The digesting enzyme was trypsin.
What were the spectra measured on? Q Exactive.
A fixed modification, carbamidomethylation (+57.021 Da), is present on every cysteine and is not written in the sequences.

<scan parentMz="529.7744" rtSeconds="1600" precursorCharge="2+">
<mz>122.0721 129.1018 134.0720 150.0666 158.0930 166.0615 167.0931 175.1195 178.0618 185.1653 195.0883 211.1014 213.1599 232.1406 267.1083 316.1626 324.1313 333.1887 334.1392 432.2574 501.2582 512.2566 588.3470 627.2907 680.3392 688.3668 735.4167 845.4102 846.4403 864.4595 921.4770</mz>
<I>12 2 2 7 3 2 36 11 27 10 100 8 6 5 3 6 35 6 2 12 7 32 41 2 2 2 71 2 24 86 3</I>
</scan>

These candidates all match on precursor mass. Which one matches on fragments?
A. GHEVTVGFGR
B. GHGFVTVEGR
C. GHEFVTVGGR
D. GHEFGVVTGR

D - GHEFGVVTGR.

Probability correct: 0.99
Peak labels:
- b2, 195.09
- y8, 864.46
- y7, 735.42
- y6, 588.35
- a2, 167.09
- b3, 324.13
- y4, 432.26
- y1, 175.12
- y9++, 501.26
- y3-NH3, 316.16
- y3, 333.19
- y2, 232.14
- internal-HE, 267.11
- y1-NH3, 158.09
- internal-EFG, 334.14
- b6, 627.29